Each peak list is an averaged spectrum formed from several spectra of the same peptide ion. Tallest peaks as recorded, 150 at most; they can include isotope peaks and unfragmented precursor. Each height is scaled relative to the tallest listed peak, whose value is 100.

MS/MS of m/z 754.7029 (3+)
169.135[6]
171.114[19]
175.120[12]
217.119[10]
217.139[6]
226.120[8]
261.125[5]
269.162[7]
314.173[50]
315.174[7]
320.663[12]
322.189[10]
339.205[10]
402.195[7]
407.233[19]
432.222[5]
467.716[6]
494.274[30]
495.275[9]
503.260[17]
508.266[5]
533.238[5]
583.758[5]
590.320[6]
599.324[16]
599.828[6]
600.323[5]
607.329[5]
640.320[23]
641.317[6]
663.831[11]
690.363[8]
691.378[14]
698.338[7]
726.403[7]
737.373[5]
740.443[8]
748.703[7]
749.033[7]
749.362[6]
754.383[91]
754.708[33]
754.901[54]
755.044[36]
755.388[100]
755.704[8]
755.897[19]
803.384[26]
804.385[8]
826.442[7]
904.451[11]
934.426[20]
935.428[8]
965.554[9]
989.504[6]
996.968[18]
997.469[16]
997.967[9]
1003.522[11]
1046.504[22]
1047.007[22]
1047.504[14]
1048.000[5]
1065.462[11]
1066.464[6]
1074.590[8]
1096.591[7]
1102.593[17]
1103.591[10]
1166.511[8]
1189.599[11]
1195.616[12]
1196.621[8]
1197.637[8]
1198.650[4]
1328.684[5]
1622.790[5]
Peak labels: 171.114 [b_2+], 175.120 [y_1+], 226.120 [PAG internal], 320.663 [y_5++], 339.205 [b_4-H2O+], 402.195 [y_6++], 432.222 [y_3+], 467.716 [y_7++], 503.260 [y_4+], 533.238 [y_8++], 583.758 [y_9++], 590.320 [b_12-H2O++], 599.324 [b_12++], 599.828 [b_12++ 13C], 600.323 [b_12++ 13C2], 640.320 [y_5+], 641.317 [y_5+ 13C], 740.443 [b_7+], 748.703 [p-H2O+++], 749.033 [p-H2O+++ 13C], 749.362 [p-H2O+++ 13C2], 754.708 [p+++], 755.044 [p+++ 13C], 803.384 [y_6+], 804.385 [y_6+ 13C], 934.426 [y_7+], 935.428 [y_7+ 13C], 965.554 [b_10+], 996.968 [y_17++], 997.469 [y_17++ 13C], 997.967 [y_17++ 13C2], 1046.504 [y_18++], 1047.007 [y_18++ 13C], 1047.504 [y_18++ 13C2], 1048.000 [y_18++ 13C3], 1065.462 [y_8+], 1066.464 [y_8+ 13C], 1096.591 [b_11+], 1166.511 [y_9+], 1197.637 [b_12+], 1198.650 [b_12+ 13C], 1328.684 [b_13+], 1622.790 [b_15+]
Likeliest peptide: AVVSQRVPAGMTMMYHAQER
Est. probability: 99%
Not ruled out: n/a
Modified residues: none
Calculated mass: 2261.0867 Da
From protein: Respiratory nitrate reductase 1 alpha chain (narG, P09152)
Position in protein: 1149-1168
Protein's organism: Escherichia coli

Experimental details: Sample: Escherichia coli. Ions fragmented via HCD.